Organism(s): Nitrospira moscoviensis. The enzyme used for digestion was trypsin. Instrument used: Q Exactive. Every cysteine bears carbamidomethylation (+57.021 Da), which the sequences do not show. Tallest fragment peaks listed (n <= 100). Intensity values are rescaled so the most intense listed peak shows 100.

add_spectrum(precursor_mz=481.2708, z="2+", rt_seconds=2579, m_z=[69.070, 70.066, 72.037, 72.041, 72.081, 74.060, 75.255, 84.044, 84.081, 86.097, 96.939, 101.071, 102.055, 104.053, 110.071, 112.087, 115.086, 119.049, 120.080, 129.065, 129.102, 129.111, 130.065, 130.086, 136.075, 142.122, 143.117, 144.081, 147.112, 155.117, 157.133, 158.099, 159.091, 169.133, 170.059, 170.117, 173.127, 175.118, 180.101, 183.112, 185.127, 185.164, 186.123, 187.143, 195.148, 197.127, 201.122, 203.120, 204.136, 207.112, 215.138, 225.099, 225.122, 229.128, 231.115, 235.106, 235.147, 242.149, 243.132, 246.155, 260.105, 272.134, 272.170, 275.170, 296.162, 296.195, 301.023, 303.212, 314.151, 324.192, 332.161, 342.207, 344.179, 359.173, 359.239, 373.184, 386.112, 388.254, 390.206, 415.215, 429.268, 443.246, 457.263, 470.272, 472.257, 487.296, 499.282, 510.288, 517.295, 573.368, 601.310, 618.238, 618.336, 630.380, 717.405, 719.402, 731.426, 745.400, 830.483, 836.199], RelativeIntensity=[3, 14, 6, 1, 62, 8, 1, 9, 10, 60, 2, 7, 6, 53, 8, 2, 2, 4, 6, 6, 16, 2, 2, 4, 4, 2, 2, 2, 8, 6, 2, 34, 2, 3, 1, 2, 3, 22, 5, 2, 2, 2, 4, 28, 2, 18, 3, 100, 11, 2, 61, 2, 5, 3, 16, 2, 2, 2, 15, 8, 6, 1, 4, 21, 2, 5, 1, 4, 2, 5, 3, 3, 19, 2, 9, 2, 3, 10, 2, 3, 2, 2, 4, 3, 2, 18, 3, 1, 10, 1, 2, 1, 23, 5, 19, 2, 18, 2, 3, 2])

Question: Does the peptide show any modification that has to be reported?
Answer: Modifications to report: none.

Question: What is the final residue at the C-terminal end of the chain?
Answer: Lysine (K)

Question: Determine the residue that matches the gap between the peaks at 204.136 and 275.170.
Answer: That is a gap of 71.034, so it matches alanine (A) (residue mass 71.037).

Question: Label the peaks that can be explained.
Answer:
m/z 147.112: y1+ +K
m/z 204.136: y2+ +G
m/z 275.170: y3+ +A
m/z 388.254: y4+ +I
m/z 517.295: y5+ +E
m/z 630.380: y6+ +I
m/z 731.426: y7+ +T
m/z 231.115: b2+ +MV
m/z 332.161: b3+ +T
m/z 129.102: y1-H2O+
m/z 130.086: y1-NH3+
m/z 186.123: y2-H2O+
m/z 499.282: y5-H2O+
m/z 314.151: b3-H2O+
m/z 203.120: a2+
m/z 101.071: int AG-CO
m/z 129.065: int AG
m/z 157.133: int IA-CO
m/z 173.127: int VT-CO
m/z 183.112: int VT-H2O
m/z 185.127: int IA
m/z 187.143: int TI-CO
m/z 197.127: int TI-H2O
m/z 201.122: int VT
m/z 215.138: int TI
m/z 225.122: int IE-H2O
m/z 242.149: int IAG
m/z 243.132: int IE
m/z 344.179: int TIE
m/z 443.246: int VTIE
m/z 457.263: int TIEI
m/z 72.081: immonium V
m/z 74.060: immonium T
m/z 84.044: immonium E-H2O
m/z 84.081: immonium K-NH3
m/z 86.097: immonium L/I
m/z 102.055: immonium E
m/z 104.053: immonium M

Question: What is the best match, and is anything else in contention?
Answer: MVTIEIAGK
Match confidence: very strong, 99%

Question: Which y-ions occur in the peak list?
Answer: y1, y2, y3, y4, y5, y6 and y7.

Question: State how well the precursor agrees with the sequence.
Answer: Using the theoretical m/z of 481.2730, one obtains an error of -4.5 ppm.